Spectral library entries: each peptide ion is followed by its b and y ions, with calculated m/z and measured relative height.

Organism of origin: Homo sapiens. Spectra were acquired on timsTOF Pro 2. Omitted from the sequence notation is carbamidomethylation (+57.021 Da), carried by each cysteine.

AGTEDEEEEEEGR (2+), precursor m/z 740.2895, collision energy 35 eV
748.31(425)[y6] 877.35(374)[y7] 990.35(61)[b9] 1006.40(374)[y8] 1250.47(999)[y10]

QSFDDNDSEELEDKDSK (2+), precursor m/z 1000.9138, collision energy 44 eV
349.17(513)[y3] 592.29(999)[y5] 593.22(733)[b5] 707.26(651)[b6] 721.34(788)[y6] 822.29(687)[b7] 834.42(660)[y7] 963.46(852)[y8]
1092.51(495)[y9] 1167.41(660)[b10] 1179.54(412)[y10]

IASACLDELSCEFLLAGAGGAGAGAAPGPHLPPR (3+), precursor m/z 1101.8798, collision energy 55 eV
343.20(416)[b4] 369.22(588)[y3] 482.31(416)[y4] 503.23(497)[b5] 634.85(512)[y14(2+)] 691.87(690)[y16(2+)] 847.96(426)[y20(2+)] 860.38(264)[b8]
870.49(999)[y8] 941.53(553)[y9] 973.47(51)[b9] 1069.59(289)[y11] 1166.09(542)[y25(2+)] 1197.65(335)[y13] 1325.71(259)[y15] 1344.66(421)[y28(2+)]
1349.57(401)[b12] 1382.73(416)[y16]

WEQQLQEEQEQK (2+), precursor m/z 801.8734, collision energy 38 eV
316.13(393)[b2] 404.21(317)[y3] 444.19(970)[b3] 532.27(350)[y4] 572.25(764)[b4] 661.32(999)[y5] 685.33(429)[b5] 790.36(469)[y6]
813.39(209)[b6] 918.42(202)[y7] 942.43(562)[b7] 1031.50(754)[y8] 1071.47(224)[b8] 1159.56(260)[y9] 1287.62(328)[y10] 1328.58(148)[b10]
1416.66(332)[y11]

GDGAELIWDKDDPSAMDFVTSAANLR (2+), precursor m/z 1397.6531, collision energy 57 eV
631.35(999)[y6] 656.33(979)[b7] 732.40(371)[y7] 957.43(443)[b9] 978.54(319)[y9] 1093.56(659)[y10] 1224.60(577)[y11] 1479.73(679)[y14]

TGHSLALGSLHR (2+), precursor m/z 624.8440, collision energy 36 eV
383.17(819)[b4] 425.26(999)[y3] 567.29(965)[b6] 680.37(632)[b7] 753.44(854)[y7] 866.52(85)[y8] 937.51(478)[b10] 953.55(632)[y9]

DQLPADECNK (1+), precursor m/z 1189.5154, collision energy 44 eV
421.19(527)[y3] 550.23(314)[y4] 665.26(341)[y5] 833.35(999)[y7] 1074.49(81)[y9]

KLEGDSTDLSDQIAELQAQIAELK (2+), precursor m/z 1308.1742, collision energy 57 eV
371.23(348)[b3] 428.25(454)[b4] 460.28(379)[y4] 543.28(521)[b5] 573.36(580)[y5] 630.31(490)[b6] 701.42(999)[y6] 731.36(367)[b7]
772.46(403)[y7] 846.38(584)[b8] 900.51(371)[y8] 959.47(284)[b9] 1013.60(450)[y9] 1046.50(209)[b10] 1142.64(237)[y10] 1161.53(304)[b11]
1213.68(316)[y11] 1289.59(118)[b12] 1402.67(340)[b13] 1454.82(134)[y13] 1602.75(95)[b15]

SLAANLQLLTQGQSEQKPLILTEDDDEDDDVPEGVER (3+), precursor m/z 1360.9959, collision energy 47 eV
460.25(619)[y4] 570.32(723)[b6] 686.35(887)[y6] 698.38(500)[b7] 785.42(529)[y7] 811.47(738)[b8] 924.55(336)[b9] 1015.47(395)[y9]
1025.60(500)[b10] 1130.50(671)[y10] 1136.01(597)[y20(2+)] 1153.66(611)[b11] 1200.06(67)[y21(2+)] 1259.54(656)[y11] 1464.67(999)[y26(2+)] 1579.22(67)[y28(2+)]
1698.32(656)[b31(2+)]

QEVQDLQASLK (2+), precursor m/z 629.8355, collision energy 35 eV
347.23(434)[y3] 357.18(342)[b3] 418.27(318)[y4] 546.32(713)[y5] 659.41(462)[y6] 713.35(350)[b6] 774.44(999)[y7] 902.49(307)[y8]
1001.56(458)[y9] 1112.56(354)[b10] 1130.61(207)[y10]